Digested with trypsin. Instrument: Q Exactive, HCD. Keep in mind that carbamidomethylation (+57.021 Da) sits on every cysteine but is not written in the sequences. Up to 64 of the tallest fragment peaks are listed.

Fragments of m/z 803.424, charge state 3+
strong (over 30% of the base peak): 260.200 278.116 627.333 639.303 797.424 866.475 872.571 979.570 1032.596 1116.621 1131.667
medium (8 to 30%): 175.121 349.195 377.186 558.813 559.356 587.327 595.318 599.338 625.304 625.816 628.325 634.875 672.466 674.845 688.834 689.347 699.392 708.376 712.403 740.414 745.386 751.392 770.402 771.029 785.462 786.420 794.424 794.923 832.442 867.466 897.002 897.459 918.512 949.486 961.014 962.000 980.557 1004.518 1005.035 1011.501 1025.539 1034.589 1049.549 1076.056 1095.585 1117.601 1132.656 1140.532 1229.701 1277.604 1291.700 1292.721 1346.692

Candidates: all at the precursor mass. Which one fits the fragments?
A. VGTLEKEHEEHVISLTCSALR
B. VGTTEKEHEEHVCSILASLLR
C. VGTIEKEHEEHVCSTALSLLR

(B)

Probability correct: 99%
Ions assigned: 175.121 = y(1)+, 559.356 = y(5)+, 634.875 = y(11)++, 639.303 = b(11)++, 688.834 = b(12)++, 699.392 = y(12)++, 745.386 = b(7)+, 751.392 = y(19)+++, 770.402 = y(20)+++, 797.424 = prec-H2O+++, 832.442 = y(14)++, 872.571 = y(8)+, 961.014 = y(16)++, 1011.501 = b(9)+, 1025.539 = y(17)++, 1032.596 = y(9)+, 1076.056 = y(18)++, 1131.667 = y(10)+, 1140.532 = b(10)+, 1277.604 = b(11)+
Looks chimeric with: GGYVLHIGTIYGDLK/2 at m/z 803.45, with 260.200 = y(2)+, 278.116 = b(3)+, 377.186 = b(4)+, 595.318 = y(5)+, 627.333 = b(6)+, 740.414 = b(7)+, 866.475 = y(8)+, 1116.621 = y(10)+, 1229.701 = y(11)+, 1346.692 = b(13)+